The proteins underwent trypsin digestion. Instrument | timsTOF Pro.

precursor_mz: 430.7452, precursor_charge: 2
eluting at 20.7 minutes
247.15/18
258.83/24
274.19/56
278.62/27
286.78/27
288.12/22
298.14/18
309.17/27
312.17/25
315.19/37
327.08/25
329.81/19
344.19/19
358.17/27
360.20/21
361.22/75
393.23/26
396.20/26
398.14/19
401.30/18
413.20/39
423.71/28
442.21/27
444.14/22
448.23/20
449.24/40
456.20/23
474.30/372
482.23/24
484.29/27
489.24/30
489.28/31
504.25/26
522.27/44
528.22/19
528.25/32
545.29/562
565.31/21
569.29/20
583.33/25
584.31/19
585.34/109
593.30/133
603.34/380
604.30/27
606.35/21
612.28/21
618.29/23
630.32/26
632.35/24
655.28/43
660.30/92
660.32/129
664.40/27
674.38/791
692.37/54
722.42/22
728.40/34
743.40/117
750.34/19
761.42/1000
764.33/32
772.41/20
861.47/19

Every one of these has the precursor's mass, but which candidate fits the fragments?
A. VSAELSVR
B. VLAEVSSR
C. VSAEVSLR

Option A, VSAELSVR.

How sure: 99%
Ion assignments: y(2) at 274.19, internal-SAE at 288.12, y(3)-NH3 at 344.19, y(3) at 361.22, y(4) at 474.30, b(6)-H2O at 569.29, y(5) at 603.34, y(6) at 674.38, y(7)-H2O at 743.40, y(7) at 761.42